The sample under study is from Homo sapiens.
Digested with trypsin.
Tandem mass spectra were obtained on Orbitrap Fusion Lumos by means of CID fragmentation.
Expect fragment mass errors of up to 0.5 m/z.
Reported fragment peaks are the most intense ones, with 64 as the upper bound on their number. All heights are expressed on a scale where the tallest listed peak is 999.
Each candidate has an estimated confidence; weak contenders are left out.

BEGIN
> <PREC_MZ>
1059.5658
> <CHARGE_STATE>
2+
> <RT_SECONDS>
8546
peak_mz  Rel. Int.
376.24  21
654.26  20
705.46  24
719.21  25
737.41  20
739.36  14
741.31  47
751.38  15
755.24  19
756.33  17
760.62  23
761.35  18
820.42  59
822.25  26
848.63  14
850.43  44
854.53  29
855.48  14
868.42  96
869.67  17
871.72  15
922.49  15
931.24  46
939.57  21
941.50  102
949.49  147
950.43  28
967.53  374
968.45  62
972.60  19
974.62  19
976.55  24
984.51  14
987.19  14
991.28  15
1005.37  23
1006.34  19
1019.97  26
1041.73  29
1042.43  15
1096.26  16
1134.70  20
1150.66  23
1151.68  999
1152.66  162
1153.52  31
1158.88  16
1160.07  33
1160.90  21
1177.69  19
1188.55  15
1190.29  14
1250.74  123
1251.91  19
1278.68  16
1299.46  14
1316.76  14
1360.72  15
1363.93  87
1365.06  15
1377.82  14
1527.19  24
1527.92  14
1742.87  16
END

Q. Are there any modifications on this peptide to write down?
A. Yes, report a TMT 6/10/11-plex tag on K16.

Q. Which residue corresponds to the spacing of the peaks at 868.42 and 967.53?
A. Subtraction gives 99.11, which matches the residue mass of valine (V) (99.07).

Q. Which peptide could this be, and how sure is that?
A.
* EVFDTYLVPISISYDK[TMT6plex] [0.99]

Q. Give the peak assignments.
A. {"741.31": "y4", "850.43": "b7-H2O", "854.53": "y5", "855.48": "y5 M+1", "868.42": "b7", "939.57": "a8", "941.50": "y6", "949.49": "b8-H2O", "950.43": "b8-H2O M+1", "967.53": "b8", "968.45": "b8 M+1", "1151.68": "y8", "1152.66": "y8 M+1", "1177.69": "b10", "1250.74": "y9", "1251.91": "y9 M+1", "1363.93": "y10", "1365.06": "y10 M+1"}

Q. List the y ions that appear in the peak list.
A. y4, y5, y6, y8, y9 and y10.

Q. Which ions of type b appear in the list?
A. b7, b8 and b10.

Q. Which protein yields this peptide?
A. Dihydroxyacetone phosphate acyltransferase (GNPAT, O15228), residues 271 to 286.

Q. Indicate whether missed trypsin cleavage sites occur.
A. No missed cleavages.